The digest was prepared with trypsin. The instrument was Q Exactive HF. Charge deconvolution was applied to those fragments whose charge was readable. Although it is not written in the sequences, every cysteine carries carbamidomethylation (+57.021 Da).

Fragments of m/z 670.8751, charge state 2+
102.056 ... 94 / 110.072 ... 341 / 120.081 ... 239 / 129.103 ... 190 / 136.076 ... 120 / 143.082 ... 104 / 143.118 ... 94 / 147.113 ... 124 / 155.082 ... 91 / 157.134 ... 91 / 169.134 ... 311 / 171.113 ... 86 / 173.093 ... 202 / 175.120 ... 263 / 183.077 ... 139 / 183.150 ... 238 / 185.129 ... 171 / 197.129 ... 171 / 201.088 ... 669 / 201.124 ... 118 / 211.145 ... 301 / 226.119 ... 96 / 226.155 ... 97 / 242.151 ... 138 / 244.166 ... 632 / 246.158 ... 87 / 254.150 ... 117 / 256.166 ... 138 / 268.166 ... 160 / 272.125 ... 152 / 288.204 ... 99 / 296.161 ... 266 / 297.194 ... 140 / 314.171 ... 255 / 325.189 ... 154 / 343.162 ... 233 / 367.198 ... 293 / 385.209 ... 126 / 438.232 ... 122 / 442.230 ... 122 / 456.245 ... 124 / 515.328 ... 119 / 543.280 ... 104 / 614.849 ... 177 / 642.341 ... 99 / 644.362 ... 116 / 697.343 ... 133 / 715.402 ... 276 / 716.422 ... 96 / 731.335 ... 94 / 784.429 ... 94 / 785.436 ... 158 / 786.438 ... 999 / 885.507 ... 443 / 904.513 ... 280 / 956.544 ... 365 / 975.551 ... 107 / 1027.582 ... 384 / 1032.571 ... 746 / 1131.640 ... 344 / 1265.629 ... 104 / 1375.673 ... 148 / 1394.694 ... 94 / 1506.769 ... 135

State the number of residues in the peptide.
Number of residues: 14.

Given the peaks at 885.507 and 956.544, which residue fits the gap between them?
With a residue mass of 71.037, alanine (A) matches the gap of 71.037.

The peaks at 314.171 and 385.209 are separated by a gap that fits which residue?
Here the gap is 71.038, a match for alanine (A) with its residue mass of 71.037.

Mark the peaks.
mz,ion
102.056,a1
129.103,y1-H2O
143.082,int AA
143.118,int AV-CO
147.113,y1
157.134,int AI-CO
171.113,int AV
173.093,a2
183.077,b2-H2O
183.150,int LP-CO
185.129,int AI
201.088,b2
211.145,int LP
226.155,y2-H2O
242.151,int AAV
244.166,y2
256.166,int AIA
268.166,int GLP
272.125,int AAE
296.161,b3-H2O
314.171,b3
367.198,b4-H2O
385.209,b4
438.232,b5-H2O
456.245,b5
644.362,y6
715.402,y7
786.438,y8
885.507,y9
956.544,y10
1027.582,y11

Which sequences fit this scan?
EAIAAVAAETGLPK
P(correct): 0.99

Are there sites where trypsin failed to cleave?
Zero missed sites.

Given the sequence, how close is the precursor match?
Calculated m/z 670.8746 implies an error of +0.7 ppm.